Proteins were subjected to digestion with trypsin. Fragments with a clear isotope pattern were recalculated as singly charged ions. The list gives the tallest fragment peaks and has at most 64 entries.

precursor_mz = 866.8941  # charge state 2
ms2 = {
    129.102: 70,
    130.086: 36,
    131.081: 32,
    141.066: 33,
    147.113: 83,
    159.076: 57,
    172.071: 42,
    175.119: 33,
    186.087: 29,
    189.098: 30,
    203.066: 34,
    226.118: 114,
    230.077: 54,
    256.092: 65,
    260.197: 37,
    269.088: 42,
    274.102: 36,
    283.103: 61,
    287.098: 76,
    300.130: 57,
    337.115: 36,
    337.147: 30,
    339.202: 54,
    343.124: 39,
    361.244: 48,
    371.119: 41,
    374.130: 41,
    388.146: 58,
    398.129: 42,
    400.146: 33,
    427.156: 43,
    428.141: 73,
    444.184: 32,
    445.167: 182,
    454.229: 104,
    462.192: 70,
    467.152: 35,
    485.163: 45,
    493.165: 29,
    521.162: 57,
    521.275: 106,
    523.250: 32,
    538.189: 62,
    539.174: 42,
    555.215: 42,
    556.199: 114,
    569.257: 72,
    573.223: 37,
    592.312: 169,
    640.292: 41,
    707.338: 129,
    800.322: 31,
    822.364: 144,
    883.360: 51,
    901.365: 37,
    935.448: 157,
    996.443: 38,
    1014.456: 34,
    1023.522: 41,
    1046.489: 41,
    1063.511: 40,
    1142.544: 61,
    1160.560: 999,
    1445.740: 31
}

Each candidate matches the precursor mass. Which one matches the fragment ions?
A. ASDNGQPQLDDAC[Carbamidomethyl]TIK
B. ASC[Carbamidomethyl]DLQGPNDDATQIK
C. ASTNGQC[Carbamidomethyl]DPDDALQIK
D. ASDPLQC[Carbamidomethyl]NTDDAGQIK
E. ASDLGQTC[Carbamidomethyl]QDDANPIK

Pick A, ASDNGQPQLDDAC[Carbamidomethyl]TIK.

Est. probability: 99%
Explained peaks: 147.113 is y1 +K, 260.197 is y2 +I, 361.244 is y3 +T, 521.275 is y4 +C[Carbamidomethyl], 592.312 is y5 +A, 707.338 is y6 +D, 822.364 is y7 +D, 935.448 is y8 +L, 1063.511 is y9 +Q, 1160.560 is y10 +P, 159.076 is b2 +AS, 274.102 is b3 +D, 388.146 is b4 +N, 445.167 is b5 +G, 573.223 is b6 +Q, 129.102 is y1-H2O, 130.086 is y1-NH3, 1046.489 is y9-NH3, 523.250 is y9-H2O²⁺, 1142.544 is y10-H2O, 141.066 is b2-H2O, 256.092 is b3-H2O, 371.119 is b4-NH3, 427.156 is b5-H2O, 428.141 is b5-NH3, 555.215 is b6-H2O, 556.199 is b6-NH3, 131.081 is a2, 172.071 is internal NG, 186.087 is internal GQ, 203.066 is internal SD, 226.118 is internal QP, 230.077 is internal DN, 287.098 is internal DNG, 300.130 is internal NGQ, 339.202 is internal PQL, 374.130 is internal SDNG, 454.229 is internal PQLD, 569.257 is internal PQLDD, 640.292 is internal PQLDDA